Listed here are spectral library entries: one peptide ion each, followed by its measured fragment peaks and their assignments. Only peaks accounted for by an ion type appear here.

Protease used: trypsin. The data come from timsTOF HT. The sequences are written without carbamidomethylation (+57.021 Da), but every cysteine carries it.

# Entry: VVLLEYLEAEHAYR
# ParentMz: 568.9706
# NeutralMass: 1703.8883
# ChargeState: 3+
243.13,4.2(LE internal) 293.12,4.0(EY internal) 312.23,7.6(b3) 356.22,4.3(LLE internal)
373.68,6.4(y6^2+) 409.22,9.6(y3) 438.21,5.1(y7^2+) 519.28,5.9(LLEY internal)
546.28,13.7(y4) 576.28,22.4(y9^2+) 631.79,13.7(y10-H2O^2+) 675.32,16.6(y5)
697.34,19.8(y11^2+) 729.33,4.6(y6-NH3) 744.88,8.5(y12-H2O^2+) 746.36,35.2(y6)
857.38,10.2(y7-H2O) 875.40,30.0(y7) 988.48,24.6(y8) 1151.54,6.9(y9)
1280.59,47.0(y10) 1506.76,100.0(y12) 1605.83,16.2(y13)
Assignment confidence: 0.99